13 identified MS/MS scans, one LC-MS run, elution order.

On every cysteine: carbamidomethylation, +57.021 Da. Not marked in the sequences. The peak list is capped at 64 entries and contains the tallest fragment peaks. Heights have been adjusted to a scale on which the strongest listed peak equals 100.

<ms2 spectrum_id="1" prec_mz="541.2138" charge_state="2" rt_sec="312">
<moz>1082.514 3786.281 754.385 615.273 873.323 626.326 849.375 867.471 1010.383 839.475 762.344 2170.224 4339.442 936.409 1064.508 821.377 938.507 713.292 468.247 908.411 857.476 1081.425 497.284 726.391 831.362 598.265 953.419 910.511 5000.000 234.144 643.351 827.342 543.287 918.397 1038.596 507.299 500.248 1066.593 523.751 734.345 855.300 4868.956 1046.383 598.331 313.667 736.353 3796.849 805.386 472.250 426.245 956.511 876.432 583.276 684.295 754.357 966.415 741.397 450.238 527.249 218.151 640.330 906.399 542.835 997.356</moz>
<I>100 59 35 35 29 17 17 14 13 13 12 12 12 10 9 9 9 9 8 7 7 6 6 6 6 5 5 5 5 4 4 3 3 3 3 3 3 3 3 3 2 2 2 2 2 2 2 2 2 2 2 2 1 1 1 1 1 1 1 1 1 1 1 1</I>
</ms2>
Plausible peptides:
- AHCDYMER (90%)
Theoretical neutral mass: 1080.4117 Da | Precursor neutral mass: 1080.413 Da
Fragment matches: y4 at 598.265, y5 at 713.292, y6 at 873.323, y7 at 1010.383, y6-H2O at 855.300, p at 1081.425

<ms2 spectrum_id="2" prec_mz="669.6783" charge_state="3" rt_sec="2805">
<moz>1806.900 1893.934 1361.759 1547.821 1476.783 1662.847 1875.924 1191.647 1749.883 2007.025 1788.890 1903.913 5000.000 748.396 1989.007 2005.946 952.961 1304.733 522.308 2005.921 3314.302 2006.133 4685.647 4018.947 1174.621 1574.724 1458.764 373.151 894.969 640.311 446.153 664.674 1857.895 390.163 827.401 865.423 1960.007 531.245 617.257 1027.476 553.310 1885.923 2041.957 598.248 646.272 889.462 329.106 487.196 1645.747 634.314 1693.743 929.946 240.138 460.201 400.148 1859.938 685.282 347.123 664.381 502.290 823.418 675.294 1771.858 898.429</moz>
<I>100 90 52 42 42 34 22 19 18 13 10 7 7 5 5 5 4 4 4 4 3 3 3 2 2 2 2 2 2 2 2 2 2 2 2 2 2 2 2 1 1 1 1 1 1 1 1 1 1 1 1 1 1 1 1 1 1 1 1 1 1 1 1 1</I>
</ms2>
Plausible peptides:
- LSGSDADGISTVRPEIYAR (99%)
Theoretical neutral mass: 2006.0069 Da | Precursor neutral mass: 2006.013 Da
Fragment matches: y4 at 522.308, y6 at 748.396, y8^2 at 502.290, y10 at 1191.647, y11 at 1304.733, y12 at 1361.759, y13 at 1476.783, y14 at 1547.821, y15 at 1662.847, y16 at 1749.883, y17 at 1806.900, y18 at 1893.934, b5 at 460.201, b6 at 531.245, b7 at 646.272, y5-NH3 at 634.314, y10-NH3 at 1174.621, y13-H2O at 1458.764, y15-NH3^2 at 823.418, y17-H2O at 1788.890, y18-H2O at 1875.924, b3-H2O at 240.138, b8-H2O at 685.282, p at 2007.025, int. SGSD at 347.123

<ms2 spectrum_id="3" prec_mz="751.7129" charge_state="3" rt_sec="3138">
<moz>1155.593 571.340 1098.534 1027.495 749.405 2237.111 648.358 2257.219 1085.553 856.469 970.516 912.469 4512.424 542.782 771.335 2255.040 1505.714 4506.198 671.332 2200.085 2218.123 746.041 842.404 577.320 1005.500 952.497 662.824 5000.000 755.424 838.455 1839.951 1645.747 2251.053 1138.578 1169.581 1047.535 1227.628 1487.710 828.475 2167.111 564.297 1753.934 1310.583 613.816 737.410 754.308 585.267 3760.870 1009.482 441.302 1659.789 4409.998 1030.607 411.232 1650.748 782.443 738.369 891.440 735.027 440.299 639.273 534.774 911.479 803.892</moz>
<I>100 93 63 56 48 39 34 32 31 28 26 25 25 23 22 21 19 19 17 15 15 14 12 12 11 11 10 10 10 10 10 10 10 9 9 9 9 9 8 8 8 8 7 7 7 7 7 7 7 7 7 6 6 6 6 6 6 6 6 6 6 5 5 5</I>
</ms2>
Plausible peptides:
- RLGLMPSTNNAADYTATTDLK (99%)
Theoretical neutral mass: 2252.1107 Da | Precursor neutral mass: 2252.117 Da
Fragment matches: y5 at 577.320, y6 at 648.358, y7 at 749.405, y8 at 912.469, y9 at 1027.495, y10 at 1098.534, y11 at 1169.581, b4 at 440.299, b5 at 571.340, b7 at 755.424, b8 at 856.469, b9 at 970.516, b10^2 at 542.782, b11 at 1155.593, b12^2 at 613.816, b13^2 at 671.332, y9-H2O at 1009.482, b7-H2O at 737.410, b8-H2O at 838.455, b9-H2O at 952.497, b11-NH3 at 1138.578, b13-NH3^2 at 662.824, b14-NH3 at 1487.710, b16-NH3 at 1659.789, a8 at 828.475, p-NH3^3 at 746.041, int. PSTNNA at 585.267

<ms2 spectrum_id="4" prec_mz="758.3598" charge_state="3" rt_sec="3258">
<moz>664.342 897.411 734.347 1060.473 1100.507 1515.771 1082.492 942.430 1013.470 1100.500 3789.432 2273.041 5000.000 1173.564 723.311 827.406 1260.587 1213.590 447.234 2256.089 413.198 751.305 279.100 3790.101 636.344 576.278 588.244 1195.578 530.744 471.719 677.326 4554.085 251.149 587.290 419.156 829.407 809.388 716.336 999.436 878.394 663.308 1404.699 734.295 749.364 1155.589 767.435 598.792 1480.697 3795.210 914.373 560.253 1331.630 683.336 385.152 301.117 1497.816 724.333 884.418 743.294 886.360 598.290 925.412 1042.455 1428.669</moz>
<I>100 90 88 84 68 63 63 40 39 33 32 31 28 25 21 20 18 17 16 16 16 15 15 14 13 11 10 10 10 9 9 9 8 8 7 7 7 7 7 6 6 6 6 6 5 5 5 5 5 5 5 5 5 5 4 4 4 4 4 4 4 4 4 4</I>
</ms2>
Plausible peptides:
- HLANDIYDASLYYGTEHYK (99%)
Theoretical neutral mass: 2272.0437 Da | Precursor neutral mass: 2272.058 Da
Fragment matches: y3 at 447.234, y4 at 576.278, y5 at 677.326, y6 at 734.347, y7 at 897.411, y8 at 1060.473, y8^2 at 530.744, y9 at 1173.564, y9^2 at 587.290, y10 at 1260.587, y11 at 1331.630, b2 at 251.149, b6 at 664.342, b7 at 827.406, b8 at 942.430, b8^2 at 471.719, b9 at 1013.470, b10 at 1100.500, b11 at 1213.590, y6-H2O at 716.336, y8-H2O at 1042.455, b7-H2O at 809.388, b8-NH3 at 925.412, b10-H2O at 1082.492, b11-H2O at 1195.578, b11-H2O^2 at 598.290, a6 at 636.344, p at 2273.041, int. YD at 279.100, int. AND at 301.117, b11-H2O^2 M+1 at 598.792

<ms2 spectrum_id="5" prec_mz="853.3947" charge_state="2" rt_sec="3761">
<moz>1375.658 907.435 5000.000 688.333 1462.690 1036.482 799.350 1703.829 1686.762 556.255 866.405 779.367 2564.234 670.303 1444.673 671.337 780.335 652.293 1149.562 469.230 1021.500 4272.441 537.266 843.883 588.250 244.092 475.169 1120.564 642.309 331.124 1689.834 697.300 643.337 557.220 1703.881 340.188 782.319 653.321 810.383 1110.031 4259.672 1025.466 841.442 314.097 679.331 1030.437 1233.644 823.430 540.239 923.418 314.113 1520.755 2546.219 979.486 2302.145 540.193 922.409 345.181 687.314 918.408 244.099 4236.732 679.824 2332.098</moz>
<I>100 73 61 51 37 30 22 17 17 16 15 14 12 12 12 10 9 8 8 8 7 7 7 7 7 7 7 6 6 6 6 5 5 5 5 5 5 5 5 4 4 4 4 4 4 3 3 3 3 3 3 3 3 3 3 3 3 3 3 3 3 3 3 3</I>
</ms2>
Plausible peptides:
- DQSPELEPLCNEFK (99%)
Theoretical neutral mass: 1704.7665 Da | Precursor neutral mass: 1704.775 Da
Fragment matches: y4 at 537.266, y5 at 697.300, y6 at 810.383, y7 at 907.435, y8 at 1036.482, y9 at 1149.562, y11 at 1375.658, y11^2 at 688.333, y12 at 1462.690, b2 at 244.092, b3 at 331.124, b5 at 557.220, b6 at 670.303, b7 at 799.350, y11-H2O^2 at 679.331, y11-NH3^2 at 679.824, y12-H2O at 1444.673, b3-NH3 at 314.097, b5-NH3 at 540.193, b6-H2O at 652.293, b7-NH3 at 782.319, a6 at 642.309, int. PEL at 340.188, int. PELE at 469.230
Another precursor seems to contribute: GQSGDLLGLSPTDYAGR (2+, m/z 853.92): b7 at 671.337, y7 at 779.367, b9 at 841.442, y8 at 866.405, y9 at 979.486

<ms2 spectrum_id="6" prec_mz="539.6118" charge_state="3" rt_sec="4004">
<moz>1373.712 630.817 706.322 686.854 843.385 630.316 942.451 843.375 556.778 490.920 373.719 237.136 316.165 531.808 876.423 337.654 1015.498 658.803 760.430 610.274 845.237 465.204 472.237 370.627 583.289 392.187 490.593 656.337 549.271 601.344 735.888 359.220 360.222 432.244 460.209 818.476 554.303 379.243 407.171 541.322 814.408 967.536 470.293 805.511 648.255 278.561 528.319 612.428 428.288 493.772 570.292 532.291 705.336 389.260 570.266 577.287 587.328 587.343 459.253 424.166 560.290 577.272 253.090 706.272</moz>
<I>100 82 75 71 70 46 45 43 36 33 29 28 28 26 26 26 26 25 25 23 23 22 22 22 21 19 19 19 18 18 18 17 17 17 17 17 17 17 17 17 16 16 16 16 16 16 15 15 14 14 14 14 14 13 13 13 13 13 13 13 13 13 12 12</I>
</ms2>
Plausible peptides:
- FPLFVAVHEICER (99%)
Theoretical neutral mass: 1615.8181 Da | Precursor neutral mass: 1615.814 Da
Fragment matches: y4 at 577.272, y5 at 706.322, y6 at 843.375, y7 at 942.451, y9^2 at 556.778, y10^2 at 630.316, y11^2 at 686.854, y12^3 at 490.593, int. PLFVA at 528.319

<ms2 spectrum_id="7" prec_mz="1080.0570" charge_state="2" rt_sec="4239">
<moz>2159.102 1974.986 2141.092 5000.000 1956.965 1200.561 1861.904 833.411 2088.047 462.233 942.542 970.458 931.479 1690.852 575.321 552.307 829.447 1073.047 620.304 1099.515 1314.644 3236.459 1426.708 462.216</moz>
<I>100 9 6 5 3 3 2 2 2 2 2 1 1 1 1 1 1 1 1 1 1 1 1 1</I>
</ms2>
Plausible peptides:
- AVIGKTYILTEHEELWEK (90%)
Theoretical neutral mass: 2158.1310 Da | Precursor neutral mass: 2158.099 Da
Fragment matches: y3 at 462.233, y4 at 575.321, y6 at 833.411, y7 at 970.458, y8 at 1099.515, y9 at 1200.561, y11 at 1426.708, y13 at 1690.852

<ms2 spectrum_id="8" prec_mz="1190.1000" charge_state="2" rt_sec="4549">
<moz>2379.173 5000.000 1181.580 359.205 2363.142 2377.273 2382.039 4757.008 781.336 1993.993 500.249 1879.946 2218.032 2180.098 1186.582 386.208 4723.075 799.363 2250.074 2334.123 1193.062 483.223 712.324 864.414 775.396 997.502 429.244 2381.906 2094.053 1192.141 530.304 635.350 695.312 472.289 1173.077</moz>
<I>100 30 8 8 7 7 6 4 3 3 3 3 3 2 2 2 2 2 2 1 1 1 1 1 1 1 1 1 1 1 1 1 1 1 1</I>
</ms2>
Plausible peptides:
- QASVNPDSPLAIFYTSGTTGQPK (90%)
Theoretical neutral mass: 2378.1754 Da | Precursor neutral mass: 2378.185 Da
Fragment matches: y4 at 429.244, y8 at 775.396, y11 at 1186.582, y18 at 1879.946, y19 at 1993.993, y19^2 at 997.502, y21 at 2180.098, b4 at 386.208, b5 at 500.249, b7 at 712.324, b8 at 799.363, b5-NH3 at 483.223, b7-NH3 at 695.312, p-NH3^2 at 1181.580

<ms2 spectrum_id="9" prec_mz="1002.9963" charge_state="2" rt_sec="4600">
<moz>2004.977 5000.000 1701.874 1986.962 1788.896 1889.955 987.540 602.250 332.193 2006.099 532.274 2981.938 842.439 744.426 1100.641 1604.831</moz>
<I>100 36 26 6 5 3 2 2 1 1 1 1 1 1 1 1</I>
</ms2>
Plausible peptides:
- DTSPPYDDLKDIIEAAGGK (90%)
Theoretical neutral mass: 2003.9688 Da | Precursor neutral mass: 2003.978 Da
Fragment matches: y4 at 332.193, y6 at 532.274, y15 at 1604.831, y16 at 1701.874, y17 at 1788.896, y18 at 1889.955, y16-H2O^2 at 842.439, p at 2004.977

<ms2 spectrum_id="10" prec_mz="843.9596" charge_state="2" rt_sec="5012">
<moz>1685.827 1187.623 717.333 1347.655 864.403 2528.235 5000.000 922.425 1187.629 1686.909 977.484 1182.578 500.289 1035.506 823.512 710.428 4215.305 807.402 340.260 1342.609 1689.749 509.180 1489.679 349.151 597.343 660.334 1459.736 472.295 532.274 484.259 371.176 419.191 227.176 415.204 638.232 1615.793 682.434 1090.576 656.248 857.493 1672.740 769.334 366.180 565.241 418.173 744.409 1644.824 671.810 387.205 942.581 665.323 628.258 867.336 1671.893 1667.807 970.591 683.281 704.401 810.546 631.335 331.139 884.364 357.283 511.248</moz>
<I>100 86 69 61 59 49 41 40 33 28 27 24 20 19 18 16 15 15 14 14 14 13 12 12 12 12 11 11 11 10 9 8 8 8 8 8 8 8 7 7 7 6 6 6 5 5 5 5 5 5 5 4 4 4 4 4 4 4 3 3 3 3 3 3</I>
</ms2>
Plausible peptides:
- LLLCPILFPPCSTR (85%)
Theoretical neutral mass: 1685.8997 Da | Precursor neutral mass: 1685.905 Da
Fragment matches: y6 at 717.333, y7 at 864.403, y8 at 977.484, y9 at 1090.576, y10 at 1187.623, y11 at 1347.655, b2 at 227.176, b3 at 340.260, b4 at 500.289, b5 at 597.343, b6 at 710.428, b7 at 823.512, y11-H2O^2 at 665.323, a4 at 472.295, a6 at 682.434, p at 1686.909, int. LCP at 371.176, int. LLC at 387.205, int. LLCP at 484.259

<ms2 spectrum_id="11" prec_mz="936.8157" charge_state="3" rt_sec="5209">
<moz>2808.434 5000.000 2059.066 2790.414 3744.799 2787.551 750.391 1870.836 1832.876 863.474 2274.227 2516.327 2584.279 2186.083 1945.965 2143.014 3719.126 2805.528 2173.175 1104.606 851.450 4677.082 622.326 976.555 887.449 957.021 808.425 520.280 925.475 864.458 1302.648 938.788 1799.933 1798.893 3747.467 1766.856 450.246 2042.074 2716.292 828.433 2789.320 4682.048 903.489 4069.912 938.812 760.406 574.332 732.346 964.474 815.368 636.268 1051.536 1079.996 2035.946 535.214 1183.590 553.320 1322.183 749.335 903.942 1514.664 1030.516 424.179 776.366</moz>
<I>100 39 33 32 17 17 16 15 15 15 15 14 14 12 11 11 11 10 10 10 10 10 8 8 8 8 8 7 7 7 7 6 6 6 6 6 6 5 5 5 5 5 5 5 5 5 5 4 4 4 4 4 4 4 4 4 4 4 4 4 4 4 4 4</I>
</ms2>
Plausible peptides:
- YENQTIFLVSHGDSLQILQTAFQR (99%)
Theoretical neutral mass: 2807.4242 Da | Precursor neutral mass: 2807.425 Da
Fragment matches: y3 at 450.246, y5 at 622.326, y6 at 750.391, y7 at 863.474, y8 at 976.555, y9 at 1104.606, y16 at 1799.933, y17^2 at 957.021, y19 at 2173.175, y20 at 2274.227, y22 at 2516.327, b4 at 535.214, b5 at 636.268, b6 at 749.335, b16 at 1832.876, b17 at 1945.965, b18 at 2059.066, y18-H2O at 2042.074, b17-H2O^2 at 964.474, p at 2808.434

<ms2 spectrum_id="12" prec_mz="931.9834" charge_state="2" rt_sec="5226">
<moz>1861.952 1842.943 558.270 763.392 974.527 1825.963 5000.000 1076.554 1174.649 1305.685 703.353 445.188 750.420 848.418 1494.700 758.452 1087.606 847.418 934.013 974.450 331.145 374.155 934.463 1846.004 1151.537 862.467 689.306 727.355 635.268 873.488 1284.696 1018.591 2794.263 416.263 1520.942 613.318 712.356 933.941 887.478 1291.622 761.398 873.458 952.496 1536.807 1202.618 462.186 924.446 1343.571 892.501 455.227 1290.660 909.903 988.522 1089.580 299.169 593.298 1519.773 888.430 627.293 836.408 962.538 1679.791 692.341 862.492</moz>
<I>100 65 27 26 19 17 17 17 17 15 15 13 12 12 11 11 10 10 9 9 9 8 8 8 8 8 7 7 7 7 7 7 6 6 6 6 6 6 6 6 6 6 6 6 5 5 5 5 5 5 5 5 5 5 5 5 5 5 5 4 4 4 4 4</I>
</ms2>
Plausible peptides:
- MQNALMSLTDQLTQLR (99%)
Theoretical neutral mass: 1861.9390 Da | Precursor neutral mass: 1861.952 Da
Fragment matches: y3 at 416.263, y6 at 758.452, y7 at 873.488, y8 at 974.527, y9 at 1087.606, y10 at 1174.649, y11 at 1305.685, b3 at 374.155, b4 at 445.188, b5 at 558.270, b6 at 689.306, int. NAL at 299.169

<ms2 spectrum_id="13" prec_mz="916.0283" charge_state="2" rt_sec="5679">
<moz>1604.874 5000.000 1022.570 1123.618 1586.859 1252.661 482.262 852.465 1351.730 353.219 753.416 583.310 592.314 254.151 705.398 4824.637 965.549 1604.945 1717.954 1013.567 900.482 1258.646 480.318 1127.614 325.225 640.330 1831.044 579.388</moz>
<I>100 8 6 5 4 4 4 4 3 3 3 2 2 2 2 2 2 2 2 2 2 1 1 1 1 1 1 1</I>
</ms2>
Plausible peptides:
- LIPGVVETGLFINMISK (99%)
Theoretical neutral mass: 1830.0325 Da | Precursor neutral mass: 1830.042 Da
Fragment matches: y5 at 592.314, y6 at 705.398, y7 at 852.465, y8 at 965.549, y9 at 1022.570, y10 at 1123.618, y11 at 1252.661, y12 at 1351.730, y15 at 1604.874, y16 at 1717.954, b5 at 480.318, b6 at 579.388, y15-H2O at 1586.859, p at 1831.044, int. PGV at 254.151, int. PGVV at 353.219, int. PGVVE at 482.262, int. PGVVET at 583.310

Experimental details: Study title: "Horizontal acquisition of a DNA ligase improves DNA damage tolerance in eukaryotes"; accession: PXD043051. The sample was prepared from Adineta vaga. Proteolysis: trypsin. Tandem mass spectra were obtained on timsTOF Pro.